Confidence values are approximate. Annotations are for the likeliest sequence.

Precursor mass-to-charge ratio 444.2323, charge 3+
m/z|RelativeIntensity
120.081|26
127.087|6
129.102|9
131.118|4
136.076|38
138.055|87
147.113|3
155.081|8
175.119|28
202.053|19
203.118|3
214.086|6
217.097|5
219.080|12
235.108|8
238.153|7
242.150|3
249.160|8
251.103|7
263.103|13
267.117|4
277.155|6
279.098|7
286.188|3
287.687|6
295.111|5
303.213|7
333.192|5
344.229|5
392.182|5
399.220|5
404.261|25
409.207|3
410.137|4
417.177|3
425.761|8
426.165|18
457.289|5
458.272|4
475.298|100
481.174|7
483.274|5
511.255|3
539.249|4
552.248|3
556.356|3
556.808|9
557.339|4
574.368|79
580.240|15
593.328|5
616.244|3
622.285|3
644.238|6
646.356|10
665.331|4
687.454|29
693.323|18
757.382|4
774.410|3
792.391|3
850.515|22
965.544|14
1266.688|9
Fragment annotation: 175.12 (y1 +R); 303.21 (y2 +K); 404.26 (y3 +T); 475.30 (y4 +A); 238.15 (y4^2+); 574.37 (y5 +V); 287.69 (y5^2+); 687.45 (y6 +L); 344.23 (y6^2+); 850.52 (y7 +Y); 425.76 (y7^2+); 965.54 (y8 +D); 483.27 (y8^2+); 556.81 (y9^2+ +F); 219.08 (b2 +AM[Oxidation]); 481.17 (b4 +FD); 644.24 (b5 +Y); 286.19 (y2-NH3); 457.29 (y4-H2O); 458.27 (y4-NH3); 556.36 (y5-H2O); 557.34 (y5-NH3); 155.08 (b2-CH4SO); 417.18 (b4-CH4SO); 580.24 (b5-CH4SO); 693.32 (b6-CH4SO); 792.39 (b7-CH4SO); 616.24 (a5); 235.11 (int FD-CO); 249.16 (int YL-CO); 251.10 (int DY-CO); 263.10 (int FD); 267.12 (int M[Oxidation]F-CO); 277.16 (int YL); 279.10 (int DY); 295.11 (int M[Oxidation]F); 392.18 (int DYL); 410.14 (int M[Oxidation]FD); 426.17 (int FDY); 539.25 (int FDYL); 120.08 (Imm-F); 136.08 (Imm-Y)
Ranking:
1. AM[Oxidation]FDYLVATKR: 99%
Formula: C60H95N15O17S; Backbone bonds with an ion: 9 of 10; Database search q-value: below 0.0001; From protein: Aconitate hydratase, mitochondrial (SMACR_03518, A0A8S9A201); Residues: 306-316; Species: Sordaria macrospora

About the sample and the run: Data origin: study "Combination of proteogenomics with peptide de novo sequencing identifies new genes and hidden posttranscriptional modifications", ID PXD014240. Sample source (organism): Sordaria macrospora. Conditions of this sample: strain: R19027 (wild type); genotype: wild type; genome: PRJNA391581; material: mycelium; time: 7 days; medium: BMM liquid medium; method: trypsin digestion, pH 8. Proteolysis was carried out with trypsin.